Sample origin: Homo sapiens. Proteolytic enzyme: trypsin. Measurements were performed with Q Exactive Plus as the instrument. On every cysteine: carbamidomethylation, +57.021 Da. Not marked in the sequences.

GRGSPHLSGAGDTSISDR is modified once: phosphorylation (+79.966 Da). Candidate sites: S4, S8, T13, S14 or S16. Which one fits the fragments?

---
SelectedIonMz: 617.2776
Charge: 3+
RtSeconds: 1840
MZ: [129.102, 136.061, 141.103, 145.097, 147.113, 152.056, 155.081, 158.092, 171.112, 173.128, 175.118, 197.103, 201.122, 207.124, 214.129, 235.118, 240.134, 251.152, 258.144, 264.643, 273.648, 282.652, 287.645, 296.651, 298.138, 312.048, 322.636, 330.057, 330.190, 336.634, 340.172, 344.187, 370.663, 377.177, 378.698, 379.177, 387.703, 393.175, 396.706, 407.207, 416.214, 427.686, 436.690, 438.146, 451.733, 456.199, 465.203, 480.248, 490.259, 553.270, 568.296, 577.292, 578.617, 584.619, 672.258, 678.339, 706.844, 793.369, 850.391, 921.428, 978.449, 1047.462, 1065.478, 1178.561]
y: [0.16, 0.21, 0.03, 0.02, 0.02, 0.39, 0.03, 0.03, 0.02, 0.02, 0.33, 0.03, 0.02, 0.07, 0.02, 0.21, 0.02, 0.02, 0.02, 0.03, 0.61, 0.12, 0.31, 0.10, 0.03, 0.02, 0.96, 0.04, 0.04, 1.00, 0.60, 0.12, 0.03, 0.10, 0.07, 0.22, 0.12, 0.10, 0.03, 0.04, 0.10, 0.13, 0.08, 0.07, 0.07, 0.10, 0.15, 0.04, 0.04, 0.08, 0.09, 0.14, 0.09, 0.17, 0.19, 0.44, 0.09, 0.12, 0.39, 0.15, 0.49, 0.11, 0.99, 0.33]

For b6 2+ at 336.634, y11 at 1065.478 and y12 at 1178.561, S4 gives a match and placement on S8 gives none. Placement on S4 fits b6 2+ at 336.634, y10 at 978.449 and y11 at 1065.478; placement on T13 does not. It is S4, and not S14, that fits b6 2+ at 336.634, y10 at 978.449 and y11 at 1065.478. Localized to S4: GRGS[Phospho]PHLSGAGDTSISDR.

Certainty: near certain, 99%
Peak assignments:
y1-NH3: 158.092
internal-LS-CO: 173.128
y1: 175.118
b2-NH3: 197.103
internal-LS: 201.122
internal-PH-CO: 207.124
b2: 214.129
internal-PH: 235.118
internal-LSG-H2O: 240.134
internal-HL: 251.152
internal-LSG: 258.144
b6-H3PO4 2+: 287.645
b6 2+: 336.634
b4-H3PO4: 340.172
b7-H3PO4 2+: 344.187
y3: 377.177
b8-H3PO4 2+: 387.703
b7 2+: 393.175
b9-H3PO4 2+: 416.214
b8-H2O 2+: 427.686
b8 2+: 436.690
b4: 438.146
b10-H3PO4 2+: 451.733
b9-H2O 2+: 456.199
b9 2+: 465.203
b11-H3PO4 2+: 480.248
y4: 490.259
y5: 577.292
precursor-H3PO4 3+: 584.619
b6: 672.258
y6: 678.339
y14 2+: 706.844
y7: 793.369
y8: 850.391
y9: 921.428
y10: 978.449
y11-H2O: 1047.462
y11: 1065.478
y12: 1178.561